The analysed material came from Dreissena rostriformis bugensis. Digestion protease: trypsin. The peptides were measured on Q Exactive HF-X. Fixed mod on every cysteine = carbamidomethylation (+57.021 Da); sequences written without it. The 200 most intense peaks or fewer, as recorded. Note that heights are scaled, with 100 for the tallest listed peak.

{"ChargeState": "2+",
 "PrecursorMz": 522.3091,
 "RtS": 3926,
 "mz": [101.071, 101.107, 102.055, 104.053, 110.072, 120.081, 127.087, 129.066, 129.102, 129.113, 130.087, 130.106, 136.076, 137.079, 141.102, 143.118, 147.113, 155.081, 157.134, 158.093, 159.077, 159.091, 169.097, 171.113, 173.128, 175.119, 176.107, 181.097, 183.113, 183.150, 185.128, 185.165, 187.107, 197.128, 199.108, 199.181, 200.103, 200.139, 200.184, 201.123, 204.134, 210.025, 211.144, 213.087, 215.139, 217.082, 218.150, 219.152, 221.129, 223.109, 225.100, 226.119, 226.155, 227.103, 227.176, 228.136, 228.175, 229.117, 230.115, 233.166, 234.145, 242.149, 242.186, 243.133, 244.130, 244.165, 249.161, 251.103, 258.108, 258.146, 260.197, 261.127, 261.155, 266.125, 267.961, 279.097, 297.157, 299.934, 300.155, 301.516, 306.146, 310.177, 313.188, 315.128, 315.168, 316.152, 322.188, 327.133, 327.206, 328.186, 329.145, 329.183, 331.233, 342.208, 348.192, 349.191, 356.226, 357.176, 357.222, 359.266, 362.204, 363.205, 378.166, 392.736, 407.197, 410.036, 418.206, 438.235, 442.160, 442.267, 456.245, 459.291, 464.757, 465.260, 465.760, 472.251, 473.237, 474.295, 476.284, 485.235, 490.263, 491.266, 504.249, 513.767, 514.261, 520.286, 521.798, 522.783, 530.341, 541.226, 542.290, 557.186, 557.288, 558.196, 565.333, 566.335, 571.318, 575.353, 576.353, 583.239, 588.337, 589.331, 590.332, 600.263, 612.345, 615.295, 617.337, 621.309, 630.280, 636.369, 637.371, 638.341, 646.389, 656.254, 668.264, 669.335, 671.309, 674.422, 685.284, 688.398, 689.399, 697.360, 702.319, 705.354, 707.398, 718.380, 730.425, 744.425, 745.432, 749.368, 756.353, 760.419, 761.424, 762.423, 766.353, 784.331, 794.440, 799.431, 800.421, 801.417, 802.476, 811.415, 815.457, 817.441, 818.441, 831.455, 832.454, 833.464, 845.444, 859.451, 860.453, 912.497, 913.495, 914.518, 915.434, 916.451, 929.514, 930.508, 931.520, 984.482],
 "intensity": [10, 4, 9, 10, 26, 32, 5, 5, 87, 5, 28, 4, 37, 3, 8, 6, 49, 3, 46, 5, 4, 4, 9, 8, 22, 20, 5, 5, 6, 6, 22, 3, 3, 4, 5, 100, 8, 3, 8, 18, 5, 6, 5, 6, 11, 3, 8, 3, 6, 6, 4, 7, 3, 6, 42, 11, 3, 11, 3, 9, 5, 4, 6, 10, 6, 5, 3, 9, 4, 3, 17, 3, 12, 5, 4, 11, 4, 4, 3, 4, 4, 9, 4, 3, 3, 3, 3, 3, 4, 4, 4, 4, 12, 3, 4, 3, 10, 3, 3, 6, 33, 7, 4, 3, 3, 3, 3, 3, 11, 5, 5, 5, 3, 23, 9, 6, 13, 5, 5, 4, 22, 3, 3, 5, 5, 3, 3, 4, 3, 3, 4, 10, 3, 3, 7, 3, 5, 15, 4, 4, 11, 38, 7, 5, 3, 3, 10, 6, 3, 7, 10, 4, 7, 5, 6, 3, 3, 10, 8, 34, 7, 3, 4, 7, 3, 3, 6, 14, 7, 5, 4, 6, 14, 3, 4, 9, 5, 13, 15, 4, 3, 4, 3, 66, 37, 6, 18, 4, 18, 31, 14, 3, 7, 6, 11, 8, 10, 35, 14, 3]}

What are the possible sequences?
LLEVVQTGGK
Chance of being right: 0.99

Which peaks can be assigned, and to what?
a2 = 199.181; y1-H2O = 129.102; y8 = 817.441; y1 = 147.113; b2 = 227.176; y6 = 589.331; y8 iso1 = 818.441; y7 = 688.398; y4 = 362.204; y1-NH3 = 130.087; y5 = 490.263; y8-NH3 = 800.421; y8-H2O = 799.431; y5-NH3 = 473.237; y3 = 261.155; Q immonium = 101.071; E immonium = 102.055; internal EVV-H2O = 310.177; a2 iso1 = 200.184; y9-NH3 = 913.495; y7 iso1 = 689.399; y4 iso1 = 363.205; y6 iso1 = 590.332; y5-H2O = 472.251; y3-NH3 = 244.130; internal EVVQ = 456.245; y2 = 204.134; y6-H2O = 571.318; internal EVV = 328.186; y1-H2O iso1 = 130.106; K immonium = 101.107; internal VQT = 329.183; y2-NH3 = 187.107; y5 iso1 = 491.266

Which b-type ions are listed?
b2.